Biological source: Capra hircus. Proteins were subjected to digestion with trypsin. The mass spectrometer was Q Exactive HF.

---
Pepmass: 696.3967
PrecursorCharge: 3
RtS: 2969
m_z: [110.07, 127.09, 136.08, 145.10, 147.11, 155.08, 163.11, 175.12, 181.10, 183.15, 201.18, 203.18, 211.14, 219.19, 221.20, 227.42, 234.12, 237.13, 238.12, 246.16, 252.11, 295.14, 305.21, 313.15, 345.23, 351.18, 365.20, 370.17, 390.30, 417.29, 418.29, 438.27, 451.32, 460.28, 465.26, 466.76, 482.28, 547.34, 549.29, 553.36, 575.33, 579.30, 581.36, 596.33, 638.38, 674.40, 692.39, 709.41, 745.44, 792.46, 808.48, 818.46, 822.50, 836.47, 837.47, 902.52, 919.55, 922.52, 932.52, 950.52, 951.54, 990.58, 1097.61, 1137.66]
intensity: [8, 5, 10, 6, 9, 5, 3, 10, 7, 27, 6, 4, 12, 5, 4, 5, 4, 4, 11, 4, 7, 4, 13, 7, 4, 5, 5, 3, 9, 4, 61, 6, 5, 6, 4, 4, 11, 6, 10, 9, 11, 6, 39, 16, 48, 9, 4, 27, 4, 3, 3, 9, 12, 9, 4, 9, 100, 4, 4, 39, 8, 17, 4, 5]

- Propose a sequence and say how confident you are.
  [iTRAQ8plex]-LYGPTNFAPIINHVAR (confidence 0.99)

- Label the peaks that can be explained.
  y1: 175.12
y2: 246.16
y3: 345.23
y4: 482.28
y5: 596.33
y6: 709.41
y7: 822.50
y8: 919.55
y8^2: 460.28
y9: 990.58
y10: 1137.66
b1: 418.29
b2: 581.36
b3: 638.38
b5: 836.47
b6: 950.52
b7: 1097.61
y4-NH3: 465.26
y5-NH3: 579.30
y6-NH3: 692.39
y8-NH3: 902.52
b5-H2O: 818.46
b6-H2O: 932.52
a1: 390.30
a2: 553.36
int. GP-CO: 127.09
int. GP: 155.08
int. PI-CO: 183.15
int. PI: 211.14
int. HV: 237.13
int. NH: 252.11
int. PTN-H2O: 295.14
int. PTN: 313.15
int. NHV: 351.18
int. INH: 365.20
int. GPTN: 370.17
int. PIIN: 438.27
int. PIINH: 575.33
int. PIINHV: 674.40
immonium H: 110.07
immonium Y: 136.08